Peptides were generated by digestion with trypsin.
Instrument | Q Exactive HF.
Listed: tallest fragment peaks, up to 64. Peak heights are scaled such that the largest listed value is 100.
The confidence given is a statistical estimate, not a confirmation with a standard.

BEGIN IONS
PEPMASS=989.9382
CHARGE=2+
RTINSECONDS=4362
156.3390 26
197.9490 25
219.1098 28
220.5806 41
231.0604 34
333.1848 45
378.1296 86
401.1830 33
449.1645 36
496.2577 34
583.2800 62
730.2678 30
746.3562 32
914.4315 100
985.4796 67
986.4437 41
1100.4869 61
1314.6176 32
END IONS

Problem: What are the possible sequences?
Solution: DDFASETIDAPAYSYWK
Conf.: almost certain, 99%

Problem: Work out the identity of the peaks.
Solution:
| m/z | ion |
|---|---|
| 219.1098 | FA internal |
| 231.0604 | b2 |
| 378.1296 | b3 |
| 449.1645 | b4 |
| 496.2577 | y3 |
| 583.2800 | y4 |
| 746.3562 | y5 |
| 914.4315 | y7 |
| 985.4796 | y8 |
| 1100.4869 | y9 |
| 1314.6176 | y11 |

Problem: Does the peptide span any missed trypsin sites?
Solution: There are none.